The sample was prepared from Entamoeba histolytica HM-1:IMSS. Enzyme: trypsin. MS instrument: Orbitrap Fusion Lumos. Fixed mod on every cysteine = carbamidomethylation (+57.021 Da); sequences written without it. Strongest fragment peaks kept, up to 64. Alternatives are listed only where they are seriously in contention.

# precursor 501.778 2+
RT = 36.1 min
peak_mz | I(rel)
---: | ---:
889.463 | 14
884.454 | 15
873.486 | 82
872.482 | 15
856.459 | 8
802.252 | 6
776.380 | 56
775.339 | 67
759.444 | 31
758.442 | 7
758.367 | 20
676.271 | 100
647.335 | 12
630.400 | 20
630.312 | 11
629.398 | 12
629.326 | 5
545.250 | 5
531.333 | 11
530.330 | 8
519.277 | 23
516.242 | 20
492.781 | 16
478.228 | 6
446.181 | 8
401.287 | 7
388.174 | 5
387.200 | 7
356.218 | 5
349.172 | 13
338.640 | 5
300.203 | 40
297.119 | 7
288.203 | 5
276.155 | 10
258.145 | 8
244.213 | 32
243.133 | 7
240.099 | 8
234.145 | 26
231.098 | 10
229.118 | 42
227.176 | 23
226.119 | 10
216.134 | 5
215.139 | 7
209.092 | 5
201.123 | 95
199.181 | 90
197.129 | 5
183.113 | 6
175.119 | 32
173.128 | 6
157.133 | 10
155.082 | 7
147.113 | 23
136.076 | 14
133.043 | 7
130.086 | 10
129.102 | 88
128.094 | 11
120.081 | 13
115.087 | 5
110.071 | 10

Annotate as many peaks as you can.
y1-H2O	129.102
y1-NH3	130.086
y1	147.113
a2	199.181
y2-H2O	216.134
b2	227.176
y2	234.145
y3	349.172
b3	356.218
y5	519.277
y6-H2O	629.326
y6-NH3	630.312
y6	647.335
y7-H2O	758.367
y7	776.380
y8	889.463

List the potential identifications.
LIEQGLDSK (prob. 99%)
Probable co-eluting peptide: KNEVELIR (2+), giving y1 175.119, y2 288.203, y3 401.287, y4 530.330, y5 629.398, y6 758.442, y7 872.482